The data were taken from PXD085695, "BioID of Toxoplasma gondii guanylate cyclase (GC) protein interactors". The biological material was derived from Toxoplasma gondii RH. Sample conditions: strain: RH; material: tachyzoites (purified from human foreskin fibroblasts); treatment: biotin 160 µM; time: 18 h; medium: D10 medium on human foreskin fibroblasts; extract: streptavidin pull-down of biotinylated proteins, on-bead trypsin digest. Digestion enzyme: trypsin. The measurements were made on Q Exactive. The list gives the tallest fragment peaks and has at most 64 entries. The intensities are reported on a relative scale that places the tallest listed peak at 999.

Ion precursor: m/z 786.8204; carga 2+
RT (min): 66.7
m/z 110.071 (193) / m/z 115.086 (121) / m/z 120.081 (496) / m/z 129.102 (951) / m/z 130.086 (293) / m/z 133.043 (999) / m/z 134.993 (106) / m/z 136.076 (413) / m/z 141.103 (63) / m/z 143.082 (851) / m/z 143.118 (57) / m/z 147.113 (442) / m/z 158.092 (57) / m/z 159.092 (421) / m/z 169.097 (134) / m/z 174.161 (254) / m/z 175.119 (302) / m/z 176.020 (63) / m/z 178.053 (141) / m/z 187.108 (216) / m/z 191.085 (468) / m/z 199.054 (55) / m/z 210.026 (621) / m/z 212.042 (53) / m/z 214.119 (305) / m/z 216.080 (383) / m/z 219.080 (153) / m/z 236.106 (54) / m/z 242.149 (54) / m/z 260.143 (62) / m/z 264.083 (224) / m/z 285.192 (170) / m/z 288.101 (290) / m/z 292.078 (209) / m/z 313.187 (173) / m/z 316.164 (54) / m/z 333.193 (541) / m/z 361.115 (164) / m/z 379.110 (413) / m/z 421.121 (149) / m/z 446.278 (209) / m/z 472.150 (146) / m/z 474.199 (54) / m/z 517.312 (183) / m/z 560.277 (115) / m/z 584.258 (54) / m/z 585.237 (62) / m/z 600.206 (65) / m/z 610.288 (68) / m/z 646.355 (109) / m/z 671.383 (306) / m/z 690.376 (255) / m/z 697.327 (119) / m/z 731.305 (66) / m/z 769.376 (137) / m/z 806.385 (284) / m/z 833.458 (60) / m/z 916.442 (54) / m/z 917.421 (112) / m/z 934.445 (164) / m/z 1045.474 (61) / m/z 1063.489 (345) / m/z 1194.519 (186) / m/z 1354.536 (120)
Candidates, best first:
- SMC[+57.0215]MEQC[+57.0215]EALWK, very high
PTMs: carbamidomethylation on C3 and carbamidomethylation on C7 | Elemental formula: C64H101N17O21S4 | Calculated mass: 1571.6241 Da | Mass error: +1.4 ppm | Observed mass: 1571.626 Da | Order taken from the database: S1-M2
Identified fragments: 129.102 = y1-H2O | 130.086 = y1-NH3 | 133.043 = immonium C(cam) | 147.113 = y1 | 159.092 = immonium W | 191.085 = a2 | 219.080 = b2 | 316.164 = y2-NH3 | 333.193 = y2 | 361.115 = internal C[+57.0215]EA | 379.110 = b3 | 421.121 = internal C[+57.0215]ME | 446.278 = y3 | 474.199 = internal C[+57.0215]EAL | 517.312 = y4 | 646.355 = y5 | 806.385 = y6 | 916.442 = y7-H2O | 917.421 = y7-NH3 | 934.445 = y7 | 1045.474 = y8-H2O | 1063.489 = y8 | 1194.519 = y9